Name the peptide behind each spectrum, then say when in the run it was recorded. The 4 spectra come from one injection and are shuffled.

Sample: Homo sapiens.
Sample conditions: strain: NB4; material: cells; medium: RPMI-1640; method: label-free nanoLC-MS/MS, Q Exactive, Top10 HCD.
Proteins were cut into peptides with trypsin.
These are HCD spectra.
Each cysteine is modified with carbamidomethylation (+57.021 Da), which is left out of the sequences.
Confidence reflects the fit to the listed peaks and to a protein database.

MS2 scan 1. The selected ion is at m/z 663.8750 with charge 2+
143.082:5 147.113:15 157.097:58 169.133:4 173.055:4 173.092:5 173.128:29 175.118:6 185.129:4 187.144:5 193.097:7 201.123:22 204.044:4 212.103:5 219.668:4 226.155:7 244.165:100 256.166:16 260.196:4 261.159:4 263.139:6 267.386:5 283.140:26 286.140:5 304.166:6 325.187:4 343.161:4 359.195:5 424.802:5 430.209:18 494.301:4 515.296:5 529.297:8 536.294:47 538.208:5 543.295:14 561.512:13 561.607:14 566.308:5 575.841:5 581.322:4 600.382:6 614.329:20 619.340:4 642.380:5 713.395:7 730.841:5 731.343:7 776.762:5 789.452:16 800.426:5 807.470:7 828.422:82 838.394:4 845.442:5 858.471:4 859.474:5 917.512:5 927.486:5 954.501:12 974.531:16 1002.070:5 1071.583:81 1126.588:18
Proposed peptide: (carb)-IVPGQFLAVDPK
Est. probability: 99%
Identified fragments: 244.165 = y2, 1071.583 = y10, 157.097 = b1, 536.294 = y10^2, 283.140 = PGQ internal, 614.329 = PGQFLA internal, 430.209 = PGQF internal, 789.452 = y7, 256.166 = b2, 974.531 = y9, 147.113 = y1, 543.295 = PGQFL internal, 529.297 = y5, 226.155 = y2-18, 642.380 = y6, 359.195 = y3, 286.140 = AVD internal, 917.512 = y8, 261.159 = FL internal, 185.129 = LA internal
RT (min): 104.2

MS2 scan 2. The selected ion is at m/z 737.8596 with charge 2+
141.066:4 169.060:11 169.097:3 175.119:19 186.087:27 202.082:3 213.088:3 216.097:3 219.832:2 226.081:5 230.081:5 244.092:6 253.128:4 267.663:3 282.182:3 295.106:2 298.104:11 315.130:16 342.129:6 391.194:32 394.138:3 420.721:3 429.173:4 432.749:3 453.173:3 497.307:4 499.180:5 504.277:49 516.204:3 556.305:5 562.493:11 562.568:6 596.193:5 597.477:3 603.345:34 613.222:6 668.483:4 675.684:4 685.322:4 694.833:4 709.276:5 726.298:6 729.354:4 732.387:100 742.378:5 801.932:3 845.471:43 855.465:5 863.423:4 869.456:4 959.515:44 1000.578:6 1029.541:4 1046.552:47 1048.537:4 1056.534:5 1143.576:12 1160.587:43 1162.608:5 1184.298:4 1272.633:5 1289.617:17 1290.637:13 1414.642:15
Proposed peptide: ANENSNIQ(deam)VLSER
Est. probability: 99%
Identified fragments: 732.387 = y6, 504.277 = y4, 1046.552 = y9, 959.515 = y8, 845.471 = y7, 1160.587 = y10, 603.345 = y5, 391.194 = y3, 186.087 = b2, 175.119 = y1, 315.130 = b3, 169.060 = b2-17, 298.104 = b3-17, 726.298 = b7-17, 244.092 = NE internal, 613.222 = b6-17, 226.081 = NE-18 internal, 499.180 = b5-17, 429.173 = b4, 516.204 = b5, 202.082 = NS internal, 216.097 = NE-28 internal
RT (min): 54.4

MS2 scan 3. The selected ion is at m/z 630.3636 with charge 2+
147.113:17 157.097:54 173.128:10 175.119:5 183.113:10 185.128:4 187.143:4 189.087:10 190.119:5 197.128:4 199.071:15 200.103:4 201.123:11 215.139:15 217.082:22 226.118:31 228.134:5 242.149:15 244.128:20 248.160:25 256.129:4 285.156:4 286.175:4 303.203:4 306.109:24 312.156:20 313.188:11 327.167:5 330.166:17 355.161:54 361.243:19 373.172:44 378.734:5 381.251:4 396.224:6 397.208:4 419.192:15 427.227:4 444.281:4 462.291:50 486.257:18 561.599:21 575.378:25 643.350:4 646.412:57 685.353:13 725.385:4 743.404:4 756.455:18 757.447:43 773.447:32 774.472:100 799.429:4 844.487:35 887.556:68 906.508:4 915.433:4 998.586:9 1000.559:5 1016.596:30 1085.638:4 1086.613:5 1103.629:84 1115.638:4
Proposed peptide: (carb)-LSEIQALTLTK
Est. probability: 99%
Identified fragments: 774.472 = y7, 1103.629 = y10, 887.556 = y8, 646.412 = y6, 157.097 = b1, 355.161 = b3-18, 462.291 = y4, 373.172 = b3, 757.447 = y7-17, 226.118 = b2-18, 1016.596 = y9, 248.160 = y2, 575.378 = y5, 217.082 = SE internal, 312.156 = SEI-18 internal, 244.128 = b2, 361.243 = y3, 486.257 = b4, 756.455 = y7-18, 330.166 = SEI internal, 147.113 = y1, 215.139 = LT internal, 242.149 = IQ internal, 199.071 = SE-18 internal, 685.353 = b6, 313.188 = IQA internal, 189.087 = SE-28 internal, 998.586 = y9-18, 1086.613 = y10-17, 378.734 = y7-18^2, 444.281 = y8^2, 185.128 = AL internal, 197.128 = LT-18 internal, 200.103 = QA internal, 286.175 = ALT internal, 187.143 = LT-28 internal
RT (min): 104.5

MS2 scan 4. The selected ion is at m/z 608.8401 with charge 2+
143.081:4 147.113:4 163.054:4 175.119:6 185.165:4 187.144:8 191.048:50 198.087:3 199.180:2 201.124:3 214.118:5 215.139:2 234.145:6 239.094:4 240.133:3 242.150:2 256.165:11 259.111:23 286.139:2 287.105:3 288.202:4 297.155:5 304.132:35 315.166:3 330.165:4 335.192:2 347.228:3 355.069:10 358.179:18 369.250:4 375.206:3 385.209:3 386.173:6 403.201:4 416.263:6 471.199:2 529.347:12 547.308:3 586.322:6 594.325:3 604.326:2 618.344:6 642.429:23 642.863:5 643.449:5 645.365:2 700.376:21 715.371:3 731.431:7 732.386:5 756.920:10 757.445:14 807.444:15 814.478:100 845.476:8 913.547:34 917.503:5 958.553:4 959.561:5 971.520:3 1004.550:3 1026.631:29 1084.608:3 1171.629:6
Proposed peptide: (carb)-M(ox)LVGDIIQIR
Est. probability: 99%
Identified fragments: 814.478 = y7, 191.048 = b1, 304.132 = b2, 913.547 = y8, 1026.631 = y9, 642.429 = y5, 529.347 = y4, 416.263 = y3, 175.119 = y1, 403.201 = b3, 163.054 = a1, 288.202 = y2, 375.206 = a3, 240.133 = b2-64, 385.209 = LVGD internal, 286.139 = GDI internal, 242.150 = IQ internal
RT (min): 102.5